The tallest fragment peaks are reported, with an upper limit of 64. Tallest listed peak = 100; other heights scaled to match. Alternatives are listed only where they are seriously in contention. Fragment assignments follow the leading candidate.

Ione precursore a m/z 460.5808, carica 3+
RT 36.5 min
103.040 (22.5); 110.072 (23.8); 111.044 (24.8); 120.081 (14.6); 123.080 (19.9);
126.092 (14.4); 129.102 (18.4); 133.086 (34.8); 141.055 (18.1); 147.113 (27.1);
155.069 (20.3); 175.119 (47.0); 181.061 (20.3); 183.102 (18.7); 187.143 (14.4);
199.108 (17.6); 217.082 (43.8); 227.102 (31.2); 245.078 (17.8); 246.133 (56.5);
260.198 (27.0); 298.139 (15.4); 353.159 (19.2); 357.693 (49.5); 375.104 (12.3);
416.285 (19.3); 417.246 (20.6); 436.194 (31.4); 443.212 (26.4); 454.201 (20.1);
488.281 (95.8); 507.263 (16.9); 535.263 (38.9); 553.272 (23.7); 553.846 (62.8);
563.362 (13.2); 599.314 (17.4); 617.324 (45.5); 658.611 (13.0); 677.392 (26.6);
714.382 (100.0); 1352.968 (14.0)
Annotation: 110.072 [Imm-H], 175.119 [y1], 199.108 [int PE-CO], 227.102 [int PE], 298.139 [int PEA], 353.159 [b3], 357.693 [y6²⁺], 417.246 [y3], 436.194 [b4-H2O], 443.212 [int EALE], 454.201 [b4], 488.281 [y4], 535.263 [b5-H2O], 553.272 [b5], 599.314 [y5-H2O], 617.324 [y5], 714.382 [y6]
Likeliest peptide: TNHTVLPEALER, probability 0.99
Chemical formula: C59H98N18O20 | Calculated monoisotopic mass: 1378.7205 Da | Precursor error: +0.1 ppm | Bonds covered: 8 of 11 | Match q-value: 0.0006 | Precursor neutral mass: 1378.721 Da

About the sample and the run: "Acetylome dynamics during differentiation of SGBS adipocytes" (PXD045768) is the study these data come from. The sample originates from Homo sapiens. Sample details: strain: SGBS; material: differentiating adipocytes (cells); treatment: adipogenic differentiation; extract: acetyl-lysine immunoaffinity enriched peptides. Proteolytic enzyme: trypsin. MS/MS acquired on Q Exactive HF.